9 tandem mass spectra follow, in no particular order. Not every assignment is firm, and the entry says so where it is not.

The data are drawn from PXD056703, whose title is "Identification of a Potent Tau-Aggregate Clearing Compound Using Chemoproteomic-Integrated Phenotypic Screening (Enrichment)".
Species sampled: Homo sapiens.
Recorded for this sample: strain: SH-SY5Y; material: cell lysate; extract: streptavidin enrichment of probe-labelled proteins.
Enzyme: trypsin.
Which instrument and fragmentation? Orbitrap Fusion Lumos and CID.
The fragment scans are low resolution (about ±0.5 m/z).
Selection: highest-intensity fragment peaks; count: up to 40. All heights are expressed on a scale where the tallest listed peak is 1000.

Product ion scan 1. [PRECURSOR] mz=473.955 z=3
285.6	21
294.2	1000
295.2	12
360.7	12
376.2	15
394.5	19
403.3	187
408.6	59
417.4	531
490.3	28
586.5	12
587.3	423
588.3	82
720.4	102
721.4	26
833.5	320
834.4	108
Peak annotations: {"y2+ +NK(+229.16)": 490.3, "y3+ +P": 587.3, "y3++": 294.2, "b6+": 720.4, "b7+ +I": 833.5, "b7++": 417.4, "y3+ iso1": 588.3, "b6+ iso1": 721.4, "b7+ iso1": 834.4}
Matches: {"ELHINLIPNK(+229.16)": "90%"}
Modified residues: a TMT 6/10/11-plex tag on K10 | Theoretical neutral mass: 1418.8448 Da | Intensity explained: 89% | Bond coverage: 3 of 9

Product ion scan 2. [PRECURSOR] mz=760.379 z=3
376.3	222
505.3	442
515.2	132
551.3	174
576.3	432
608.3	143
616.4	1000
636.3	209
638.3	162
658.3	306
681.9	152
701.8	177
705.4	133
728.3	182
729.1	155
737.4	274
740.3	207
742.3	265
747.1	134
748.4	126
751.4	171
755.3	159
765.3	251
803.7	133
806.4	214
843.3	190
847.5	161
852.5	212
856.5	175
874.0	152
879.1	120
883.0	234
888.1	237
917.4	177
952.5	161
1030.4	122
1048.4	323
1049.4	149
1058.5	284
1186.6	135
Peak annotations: {"y1+ +K(+229.16)": 376.3, "y2+ +E": 505.3, "y3+ +A": 576.3, "y4+ +E": 705.4, "y5+ +T": 806.4, "y9++": 616.4, "y10++ +M": 681.9, "y13++ +SED": 847.5, "y14++ +A": 883.0, "b5+": 515.2, "b9+": 917.4, "b10+ +M": 1048.4, "b14++": 737.4, "b16++ +TE": 852.5, "b17++ +A": 888.1, "b18++ +E": 952.5, "y14-H2O++": 874.0, "b10-H2O+": 1030.4, "b14-H2O++": 728.3, "b17-H2O++": 879.1, "b10+ iso1": 1049.4}
Matches: {"TQTAIASEDMPNTLTEAEK(+229.16)": "99%"}
Modified residues: a TMT 6/10/11-plex tag on K19 | Theoretical neutral mass: 2278.1201 Da | Intensity explained: 60% | Bond coverage: 9 of 18 | Protein: Spectrin beta chain, non-erythrocytic 1 (SPTBN1, Q01082) | Taxon: Homo sapiens

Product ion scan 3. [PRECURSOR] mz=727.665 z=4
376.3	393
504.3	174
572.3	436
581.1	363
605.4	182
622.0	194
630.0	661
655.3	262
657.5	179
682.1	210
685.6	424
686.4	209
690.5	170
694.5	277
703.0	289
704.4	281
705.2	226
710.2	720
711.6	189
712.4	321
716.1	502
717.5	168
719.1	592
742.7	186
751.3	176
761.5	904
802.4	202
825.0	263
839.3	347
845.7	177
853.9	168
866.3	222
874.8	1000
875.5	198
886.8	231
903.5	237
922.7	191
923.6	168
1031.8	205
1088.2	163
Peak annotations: {"y1+ +K(+229.16)": 376.3, "y2+ +Q": 504.3, "y3+ +T": 605.4, "y8++": 581.1, "y10++ +QV": 694.5, "b12++": 655.3, "b13++ +V": 704.4, "b15++ +LQ": 825.0, "b16++ +V": 874.8, "b19++ +NSL": 1031.8, "b20++ +I": 1088.2, "b17-H2O++": 922.7}
Matches: {"LTPRPTAAELEEVLQVNSLIQTQK(+229.16)": "90%"}
Modified residues: a TMT 6/10/11-plex tag on K24 | Theoretical neutral mass: 2906.6280 Da | Intensity explained: 30% | Bond coverage: 10 of 23 | Protein: Extended synaptotagmin-1 (ESYT1, Q9BSJ8) | Taxon: Homo sapiens

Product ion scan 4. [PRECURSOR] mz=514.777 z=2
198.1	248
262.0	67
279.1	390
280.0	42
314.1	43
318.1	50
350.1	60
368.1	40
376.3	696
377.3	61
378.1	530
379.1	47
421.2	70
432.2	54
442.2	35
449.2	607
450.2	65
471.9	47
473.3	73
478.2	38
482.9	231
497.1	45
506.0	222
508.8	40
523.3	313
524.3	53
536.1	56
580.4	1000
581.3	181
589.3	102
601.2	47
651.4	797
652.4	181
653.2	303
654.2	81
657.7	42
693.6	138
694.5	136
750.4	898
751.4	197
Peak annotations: {"y1+ +K(+229.16)": 376.3, "y2+ +F": 523.3, "y3+ +G": 580.4, "y4+ +A": 651.4, "y5+ +V": 750.4, "b2+ +M(+15.99)M": 279.1, "b3+ +V": 378.1, "b4+ +A": 449.2, "b6+ +GF": 653.2, "b2-NH3+": 262.0, "a3+": 350.1, "a4+": 421.2, "a5+": 478.2, "parent-H2O++": 506.0, "y1+ iso1": 377.3, "b3+ iso1": 379.1, "b4+ iso1": 450.2, "y2+ iso1": 524.3, "y3+ iso1": 581.3, "y4+ iso1": 652.4, "b6+ iso1": 654.2, "y5+ iso1": 751.4}
Matches: {"M(+15.99)MVAGFK(+229.16)": "55%", "MM(+15.99)VAGFK(+229.16)": "40%"}
The fragments leave the site open.
Protein: Heterogeneous nuclear ribonucleoprotein U (HNRNPU, Q00839) | Taxon: Homo sapiens

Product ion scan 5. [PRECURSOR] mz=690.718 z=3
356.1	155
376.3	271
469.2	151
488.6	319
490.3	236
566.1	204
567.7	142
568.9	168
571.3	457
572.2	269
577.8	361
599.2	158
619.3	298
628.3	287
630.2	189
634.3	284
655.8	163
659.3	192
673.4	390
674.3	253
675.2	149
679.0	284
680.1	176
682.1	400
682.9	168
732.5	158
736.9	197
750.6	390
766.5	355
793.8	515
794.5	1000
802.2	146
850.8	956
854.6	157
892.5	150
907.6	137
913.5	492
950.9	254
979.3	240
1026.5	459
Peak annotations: {"y5+": 571.3, "y8++ +SK(+229.16)D": 566.1, "y9++ +Q": 630.2, "y12++ +DVN": 793.8, "y13++ +I": 850.8, "y13+++": 567.7, "y15++ +SL": 950.9, "y15+++": 634.3, "y16++ +G": 979.3, "b12++": 750.6, "b14-H2O++": 854.6, "b6+ or y14-H2O+++": 599.2}
Matches: {"IGSLIDVNQSK(+229.16)DPEGLR": "99%"}
Modified residues: a TMT 6/10/11-plex tag on K11 | Theoretical neutral mass: 2069.1320 Da | Intensity explained: 34% | Bond coverage: 7 of 16

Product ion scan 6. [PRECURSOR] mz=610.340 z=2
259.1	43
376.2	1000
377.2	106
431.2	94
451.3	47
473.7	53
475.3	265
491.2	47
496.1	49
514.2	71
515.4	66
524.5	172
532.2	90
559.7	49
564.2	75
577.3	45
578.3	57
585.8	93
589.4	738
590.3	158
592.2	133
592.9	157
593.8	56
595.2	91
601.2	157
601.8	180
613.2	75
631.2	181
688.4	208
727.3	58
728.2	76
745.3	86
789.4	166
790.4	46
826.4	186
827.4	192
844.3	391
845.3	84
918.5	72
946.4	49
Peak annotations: {"y1+ +K(+229.16)": 376.2, "y2+ +V": 475.3, "y3+ +N": 589.4, "y4+ +V": 688.4, "y5+ +T": 789.4, "y6+ +E": 918.5, "y7++ +E": 524.5, "y8++ +A": 559.7, "b4+": 431.2, "b5+ +T": 532.2, "b6+ +V": 631.2, "b7+ +N": 745.3, "b8+ +V": 844.3, "b5-H2O+": 514.2, "b6-H2O+": 613.2, "b7-H2O+": 727.3, "b7-NH3+": 728.2, "b8-H2O+": 826.4, "b8-NH3+": 827.4, "parent-H2O++": 601.2, "y1+ iso1": 377.2, "y3+ iso1": 590.3, "y5+ iso1": 790.4, "b8+ iso1": 845.3}
Matches: {"TAEETVNVK(+229.16)": "99%"}
Modified residues: a TMT 6/10/11-plex tag on K9 | Theoretical neutral mass: 1218.6659 Da | Intensity explained: 79% | Bond coverage: 8 of 8 | Protein: WD repeat-containing protein 47 (WDR47, O94967) | Taxon: Homo sapiens

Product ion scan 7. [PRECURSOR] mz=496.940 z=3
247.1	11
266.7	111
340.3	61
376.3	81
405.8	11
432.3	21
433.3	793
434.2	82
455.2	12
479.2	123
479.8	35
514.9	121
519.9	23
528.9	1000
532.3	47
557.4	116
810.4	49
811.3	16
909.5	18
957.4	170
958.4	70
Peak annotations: {"y1+ +K(+229.16)": 376.3, "y2+ +G": 433.3, "y3+ +V": 532.3, "y3++": 266.7, "y4++ +F": 340.3, "b7+": 810.4, "b8+ +F": 957.4, "b8++": 479.2, "b9++ +V": 528.9, "b10++ +G": 557.4, "b9-H2O++": 519.9, "y2+ iso1": 434.2, "b7+ iso1": 811.3, "b8+ iso1": 958.4}
Matches: {"AFHPDLEFVGK(+229.16)": "85%"}
Modified residues: a TMT 6/10/11-plex tag on K11 | Theoretical neutral mass: 1487.7976 Da | Intensity explained: 92% | Bond coverage: 4 of 10 | Protein: Acyl-CoA 6-desaturase (FADS2, O95864) | Taxon: Homo sapiens

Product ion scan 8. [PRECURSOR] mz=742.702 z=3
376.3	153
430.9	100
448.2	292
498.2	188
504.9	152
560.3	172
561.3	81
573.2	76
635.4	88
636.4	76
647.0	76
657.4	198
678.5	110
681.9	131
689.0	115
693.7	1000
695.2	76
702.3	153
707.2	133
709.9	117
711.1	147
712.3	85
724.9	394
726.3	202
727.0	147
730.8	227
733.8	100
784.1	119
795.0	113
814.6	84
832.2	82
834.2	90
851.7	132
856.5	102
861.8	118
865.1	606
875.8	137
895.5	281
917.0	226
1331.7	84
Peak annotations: {"y1+ +K(+229.16)": 376.3, "y4+ +STA": 635.4, "y6+ +PY": 895.5, "y6++": 448.2, "y15++": 865.1, "b5+": 498.2, "b12++": 573.2, "b14+ +SV": 1331.7, "b14-H2O++": 657.4, "b19-H2O++": 917.0}
Matches: {"NNPATPSTAM(+15.99)GSSVPYSTAK(+229.16)": "80%"}

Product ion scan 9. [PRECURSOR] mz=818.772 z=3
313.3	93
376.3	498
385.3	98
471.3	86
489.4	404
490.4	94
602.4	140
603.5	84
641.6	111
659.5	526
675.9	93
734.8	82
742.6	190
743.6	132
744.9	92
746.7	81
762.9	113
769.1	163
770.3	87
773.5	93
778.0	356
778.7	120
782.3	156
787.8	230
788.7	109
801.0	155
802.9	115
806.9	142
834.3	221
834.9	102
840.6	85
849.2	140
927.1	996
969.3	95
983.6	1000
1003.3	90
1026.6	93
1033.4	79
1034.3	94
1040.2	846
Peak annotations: {"y1+ +K(+229.16)": 376.3, "y2+ +L": 489.4, "y3+ +L": 602.4, "y4+ +G": 659.5, "b9+": 1026.6, "b14++": 742.6, "b15++ +A": 778.0, "b16++ +I": 834.3, "b18++ +QG": 927.1, "b19++ +L": 983.6, "b20++ +L": 1040.2, "y2-H2O+": 471.3, "b15-H2O++": 769.1, "y4-H2O+ or b12-H2O++": 641.6, "y2+ iso1": 490.4}
Matches: {"M(+15.99)TLVASEDYGDTLAAIQGLLK(+229.16)": "90%"}
Modified residues: oxidation on M1 and a TMT 6/10/11-plex tag on K21 | Theoretical neutral mass: 2453.2926 Da | Intensity explained: 67% | Bond coverage: 8 of 20 | Protein: Spectrin alpha chain, non-erythrocytic 1 (SPTAN1, Q13813) | Taxon: Homo sapiens